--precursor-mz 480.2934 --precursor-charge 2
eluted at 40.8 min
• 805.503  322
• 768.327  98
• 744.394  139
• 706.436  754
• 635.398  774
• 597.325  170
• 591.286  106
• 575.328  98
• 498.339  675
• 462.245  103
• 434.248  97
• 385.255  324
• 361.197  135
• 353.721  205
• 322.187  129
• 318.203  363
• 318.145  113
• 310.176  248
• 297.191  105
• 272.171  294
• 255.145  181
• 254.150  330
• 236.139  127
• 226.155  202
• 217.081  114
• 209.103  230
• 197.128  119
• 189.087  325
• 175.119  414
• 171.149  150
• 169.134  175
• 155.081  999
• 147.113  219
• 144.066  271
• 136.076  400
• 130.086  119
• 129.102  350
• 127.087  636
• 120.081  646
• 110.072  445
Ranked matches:
1) GPVAHILPR, very high
Mods: none | Formula: C44H74N14O10 | Mass error: +1.1 ppm | Bond coverage: 7 of 8 | Precursor neutral mass: 958.572 Da
Annotated peaks: 110.072 is H immonium; 127.087 is a2; 155.081 is b2; 169.134 is internal PV-CO; 175.119 is y1; 197.128 is internal PV; 209.103 is internal AH; 226.155 is a3; 236.139 is b3-H2O; 254.150 is b3; 255.145 is y2-NH3; 272.171 is y2; 318.203 is y5 2+; 322.187 is internal AHI; 353.721 is y6 2+; 385.255 is y3; 434.248 is a5; 462.245 is b5; 498.339 is y4; 575.328 is b6; 635.398 is y5; 706.436 is y6; 805.503 is y7

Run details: Species sampled: Drosophila melanogaster. Peptides were produced with trypsin as the protease. Setup: Q Exactive, HCD.